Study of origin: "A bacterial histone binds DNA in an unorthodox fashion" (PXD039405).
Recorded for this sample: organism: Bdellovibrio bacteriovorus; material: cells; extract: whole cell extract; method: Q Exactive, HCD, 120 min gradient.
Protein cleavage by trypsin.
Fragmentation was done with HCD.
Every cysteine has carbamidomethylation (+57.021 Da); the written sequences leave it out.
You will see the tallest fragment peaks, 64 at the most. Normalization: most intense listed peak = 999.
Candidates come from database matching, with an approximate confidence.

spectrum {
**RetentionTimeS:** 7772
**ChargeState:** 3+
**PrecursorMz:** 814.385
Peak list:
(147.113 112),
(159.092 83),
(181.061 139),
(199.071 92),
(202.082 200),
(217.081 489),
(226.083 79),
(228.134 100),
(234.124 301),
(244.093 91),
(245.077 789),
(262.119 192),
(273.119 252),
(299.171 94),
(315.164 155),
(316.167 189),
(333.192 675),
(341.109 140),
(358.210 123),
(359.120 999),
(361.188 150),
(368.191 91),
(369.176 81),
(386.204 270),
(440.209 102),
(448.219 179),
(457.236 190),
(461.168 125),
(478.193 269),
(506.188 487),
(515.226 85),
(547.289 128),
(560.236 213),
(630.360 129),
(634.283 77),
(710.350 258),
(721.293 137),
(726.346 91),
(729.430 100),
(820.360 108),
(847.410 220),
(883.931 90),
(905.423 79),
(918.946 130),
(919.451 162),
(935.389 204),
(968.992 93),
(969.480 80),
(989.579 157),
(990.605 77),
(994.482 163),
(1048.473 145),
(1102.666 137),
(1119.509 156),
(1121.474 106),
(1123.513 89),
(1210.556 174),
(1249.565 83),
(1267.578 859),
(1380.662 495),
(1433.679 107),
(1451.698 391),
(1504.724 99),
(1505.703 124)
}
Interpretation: DENFVASNLALGSEFHYVDWK - very strong, 99%
Chemical formula: C112H157N27O35 | Matched intensity: 76% | Cleavages seen: 16 of 20 | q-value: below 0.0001 | Protein: Transporter (B9G79_10295, A0A1Z3N8Y2) | Residues: 149-169 | Measured neutral mass: 2440.133 Da | Order not fixed by the main ion series: D1-E2, A6-L9
Fragment matches: y1 = 147.113, W immonium = 159.092, internal-SN = 202.082, a2 = 217.081, internal-EN-H2O = 226.083, internal-NL = 228.134, internal-NF-CO = 234.124, internal-EN = 244.093, b2 = 245.077, internal-NF = 262.119, internal-ASN = 273.119, internal-NLA = 299.171, internal-SNL = 315.164, y2-NH3 = 316.167, y2 = 333.192, b3-H2O = 341.109, b3 = 359.120, internal-NFV = 361.188, internal-ASNL = 386.204, y3 = 448.219, a4 = 478.193, b4 = 506.188, internal-HYVD = 515.226, y4 = 547.289, y10²⁺ = 634.283, y5 = 710.350, y12²⁺ = 726.346, y6 = 847.410, y16²⁺ = 918.946, y16²⁺+i = 919.451, y7 = 994.482, y8 = 1123.513, y9 = 1210.556, y10-H2O = 1249.565, y10 = 1267.578, y11 = 1380.662, y12-H2O = 1433.679, y12 = 1451.698